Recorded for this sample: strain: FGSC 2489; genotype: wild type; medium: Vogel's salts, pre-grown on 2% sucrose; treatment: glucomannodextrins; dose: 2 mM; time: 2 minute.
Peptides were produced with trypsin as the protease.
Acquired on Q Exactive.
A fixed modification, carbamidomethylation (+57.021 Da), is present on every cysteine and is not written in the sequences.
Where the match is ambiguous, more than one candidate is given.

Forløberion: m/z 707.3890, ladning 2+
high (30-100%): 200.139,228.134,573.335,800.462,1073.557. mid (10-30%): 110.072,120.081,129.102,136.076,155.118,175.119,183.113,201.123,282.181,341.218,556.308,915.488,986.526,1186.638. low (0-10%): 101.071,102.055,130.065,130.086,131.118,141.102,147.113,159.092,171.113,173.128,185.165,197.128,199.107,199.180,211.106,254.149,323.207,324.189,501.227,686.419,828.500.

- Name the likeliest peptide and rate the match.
  #1 NLLSADNIPTSLR, probability 99%

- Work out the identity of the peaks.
  internal PT-CO at 171.113, internal LS-CO at 173.128, y(1) at 175.119, internal LS-H2O at 183.113, internal PT at 199.107, a(2) at 200.139, internal LS at 201.123, b(2)-NH3 at 211.106, b(2) at 228.134, b(3)-H2O at 323.207, b(3)-NH3 at 324.189, b(3) at 341.218, y(5)-NH3 at 556.308, y(5) at 573.335, y(6) at 686.419, y(7) at 800.462, y(8) at 915.488, y(9) at 986.526, y(10) at 1073.557, y(11) at 1186.638

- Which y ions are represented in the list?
  y1, y5, y6, y7, y8, y9, y10 and y11.

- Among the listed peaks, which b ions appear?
  b2 and b3.